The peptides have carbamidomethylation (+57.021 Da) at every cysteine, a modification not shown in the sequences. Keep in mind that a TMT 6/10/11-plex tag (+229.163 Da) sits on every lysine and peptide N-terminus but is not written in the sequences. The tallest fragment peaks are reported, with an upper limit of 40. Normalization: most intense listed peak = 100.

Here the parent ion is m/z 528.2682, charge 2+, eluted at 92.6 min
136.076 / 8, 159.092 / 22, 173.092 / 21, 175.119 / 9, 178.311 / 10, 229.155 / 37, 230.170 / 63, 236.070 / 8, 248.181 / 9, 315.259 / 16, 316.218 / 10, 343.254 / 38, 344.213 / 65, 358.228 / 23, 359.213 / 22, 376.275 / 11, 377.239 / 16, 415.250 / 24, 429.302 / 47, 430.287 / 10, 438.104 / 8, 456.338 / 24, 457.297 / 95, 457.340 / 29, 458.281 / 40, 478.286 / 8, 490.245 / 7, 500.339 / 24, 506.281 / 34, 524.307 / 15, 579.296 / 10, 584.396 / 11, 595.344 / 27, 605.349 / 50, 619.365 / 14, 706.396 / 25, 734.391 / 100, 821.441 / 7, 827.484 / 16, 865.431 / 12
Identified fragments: b4 = 734.391; tag ion = 230.170; b3 = 605.349; b2 = 458.281; a4 = 706.396; b1 = 359.213; y2-H2O = 173.092; b5 = 865.431; a2 = 430.287
Likeliest peptide: EVFEMAT (fairly high, 95%)
Mods: only the fixed ones
Chemical formula: C44[13C]4H75N8[15N]O15S
Calculated mass: 1054.5208 Da
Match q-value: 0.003
Measured neutral mass: 1054.522 Da
Peptide ends: one end was not made by the enzyme
Order not fixed by the main ion series: A6-T7

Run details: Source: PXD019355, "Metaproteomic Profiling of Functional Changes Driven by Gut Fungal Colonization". Species of origin: Mus musculus. Experimental condition: material: jejunal tissue. enzyme=trypsin. Instrument and fragmentation method: Orbitrap Fusion Lumos, HCD.